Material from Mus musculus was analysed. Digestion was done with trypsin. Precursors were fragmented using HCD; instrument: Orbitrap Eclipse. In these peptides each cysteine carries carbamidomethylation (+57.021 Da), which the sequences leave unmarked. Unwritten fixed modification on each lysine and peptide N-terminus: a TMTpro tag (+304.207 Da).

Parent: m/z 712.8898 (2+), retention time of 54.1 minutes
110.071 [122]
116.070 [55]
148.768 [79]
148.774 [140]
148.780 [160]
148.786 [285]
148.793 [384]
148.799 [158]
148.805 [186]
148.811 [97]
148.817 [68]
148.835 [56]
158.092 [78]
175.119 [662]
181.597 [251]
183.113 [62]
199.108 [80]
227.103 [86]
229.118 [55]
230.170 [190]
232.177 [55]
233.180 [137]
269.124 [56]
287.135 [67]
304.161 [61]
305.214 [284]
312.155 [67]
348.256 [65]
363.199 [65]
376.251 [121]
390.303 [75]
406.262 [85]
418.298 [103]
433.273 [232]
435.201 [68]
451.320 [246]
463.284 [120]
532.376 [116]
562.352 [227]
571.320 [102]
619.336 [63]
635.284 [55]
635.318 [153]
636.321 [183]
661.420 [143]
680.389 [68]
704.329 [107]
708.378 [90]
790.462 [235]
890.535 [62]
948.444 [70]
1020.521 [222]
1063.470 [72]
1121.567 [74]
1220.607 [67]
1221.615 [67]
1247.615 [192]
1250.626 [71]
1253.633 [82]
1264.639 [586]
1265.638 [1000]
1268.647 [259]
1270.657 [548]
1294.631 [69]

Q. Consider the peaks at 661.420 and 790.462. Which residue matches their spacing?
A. A gap of 129.042 fits glutamate (E), residue mass 129.043.

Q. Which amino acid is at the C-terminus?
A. R (arginine).

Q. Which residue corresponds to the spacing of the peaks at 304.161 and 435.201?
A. Difference 131.040, in line with methionine (M) (residue mass 131.040).

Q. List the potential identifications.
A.
1. TGVVEVTMER, probability 0.99

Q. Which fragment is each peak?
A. [(158.092, "y1-NH3"), (175.119, "y1"), (287.135, "y2-NH3"), (304.161, "y2"), (305.214, "tag ion"), (406.262, "b1"), (435.201, "y3"), (463.284, "b2"), (562.352, "b3"), (635.318, "y5"), (661.420, "b4"), (790.462, "b5")]

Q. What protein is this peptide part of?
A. Interferon-inducible GTPase 1 (Iigp1, Q9QZ85), residues 102 to 111.

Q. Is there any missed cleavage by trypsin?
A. None present.

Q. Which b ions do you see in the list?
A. b1, b2, b3, b4 and b5.

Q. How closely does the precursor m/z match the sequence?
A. Compared with the calculated m/z (712.8906), the error amounts to -1.1 ppm.